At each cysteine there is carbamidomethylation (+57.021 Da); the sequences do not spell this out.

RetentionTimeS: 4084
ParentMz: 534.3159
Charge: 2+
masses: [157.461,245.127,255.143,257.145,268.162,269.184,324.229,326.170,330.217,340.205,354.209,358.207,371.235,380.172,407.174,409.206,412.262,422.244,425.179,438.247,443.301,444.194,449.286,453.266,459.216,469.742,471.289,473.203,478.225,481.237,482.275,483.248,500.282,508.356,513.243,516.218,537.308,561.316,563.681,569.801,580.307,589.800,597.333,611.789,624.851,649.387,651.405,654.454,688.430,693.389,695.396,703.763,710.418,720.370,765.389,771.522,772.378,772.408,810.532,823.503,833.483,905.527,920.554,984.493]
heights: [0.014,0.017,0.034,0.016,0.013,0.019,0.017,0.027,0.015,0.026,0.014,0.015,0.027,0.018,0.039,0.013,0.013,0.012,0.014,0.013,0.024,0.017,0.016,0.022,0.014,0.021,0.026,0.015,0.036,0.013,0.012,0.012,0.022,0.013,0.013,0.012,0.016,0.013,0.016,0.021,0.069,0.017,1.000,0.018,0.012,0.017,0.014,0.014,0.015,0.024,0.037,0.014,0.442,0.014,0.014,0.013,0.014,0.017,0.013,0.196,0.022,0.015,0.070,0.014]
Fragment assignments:
245.127 b2
255.143 y2-17
324.229 internal PII
326.170 internal PEV
330.217 a3
340.205 b3-18
354.209 y3-17
358.207 b3
371.235 y3
412.262 y7^2
443.301 a4
453.266 internal IIPE
471.289 b4
482.275 y4-18
483.248 y4-17
500.282 y4
580.307 y5-17
597.333 y5
649.387 internal PIIPEV
693.389 y6-17
710.418 y6
823.503 y7
920.554 y8
Possible identities:
#1 FPIIPEVPR, almost certain, 99%
PTMs: none; Monoisotopic mass: 1066.6175 Da; Error: -0.3 ppm; Explained intensity: 76%; Backbone bonds with an ion: 6 of 8; Protein match: Zona pellucida sperm-binding protein 3 (LOC109058300, A0A8C1GAQ5); Observed mass: 1066.617 Da

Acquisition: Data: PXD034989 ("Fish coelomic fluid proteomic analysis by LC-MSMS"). The digesting enzyme was trypsin. Data acquired on timsTOF Pro.